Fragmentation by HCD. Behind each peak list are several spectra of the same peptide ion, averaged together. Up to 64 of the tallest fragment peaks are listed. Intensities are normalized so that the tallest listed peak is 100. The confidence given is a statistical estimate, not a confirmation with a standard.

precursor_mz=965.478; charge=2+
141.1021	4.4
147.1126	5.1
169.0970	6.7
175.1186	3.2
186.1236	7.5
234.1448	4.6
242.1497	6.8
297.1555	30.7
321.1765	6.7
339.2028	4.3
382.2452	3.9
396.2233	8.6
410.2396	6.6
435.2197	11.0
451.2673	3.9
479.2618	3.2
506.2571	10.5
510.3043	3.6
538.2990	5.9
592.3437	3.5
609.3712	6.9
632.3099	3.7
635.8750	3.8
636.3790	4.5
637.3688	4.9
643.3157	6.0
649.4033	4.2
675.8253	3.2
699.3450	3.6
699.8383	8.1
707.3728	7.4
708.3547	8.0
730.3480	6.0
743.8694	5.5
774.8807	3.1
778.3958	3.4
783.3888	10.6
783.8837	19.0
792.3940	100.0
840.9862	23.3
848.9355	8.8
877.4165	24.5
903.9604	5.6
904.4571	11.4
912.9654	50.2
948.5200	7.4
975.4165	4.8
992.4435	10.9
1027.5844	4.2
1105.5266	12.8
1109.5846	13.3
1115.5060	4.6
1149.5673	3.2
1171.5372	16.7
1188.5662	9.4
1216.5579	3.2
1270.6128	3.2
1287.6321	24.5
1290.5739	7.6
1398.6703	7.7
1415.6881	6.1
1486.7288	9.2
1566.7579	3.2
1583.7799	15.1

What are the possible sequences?
AGLPAQVM(cam)IDFSHANSSK - near certain, 99%

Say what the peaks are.
297.16: int(PAQ)
877.42: y8
1287.63: b12
1105.53: y10
435.22: y4
992.44: y9
506.26: y5
396.22: int(PAQV)
609.37: a7
242.15: b3
321.18: y3
410.24: b5
643.32: y6
730.35: y7
538.30: b6
147.11: y1
637.37: b7
975.42: y9-NH3
234.14: y2
339.20: b4
382.25: a5
510.30: a6
1270.61: b12-NH3

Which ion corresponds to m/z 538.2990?
m/z 538.2990 corresponds to b6, i.e. the first 6 residues (AGLPAQ), charge 1+.

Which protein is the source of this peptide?
Phospho-2-dehydro-3-deoxyheptonate aldolase, Phe-sensitive (aroG, P0AB91), residues 256 to 273.

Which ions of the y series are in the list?
y1, y2, y3, y4, y5, y6, y7, y8, y9 and y10.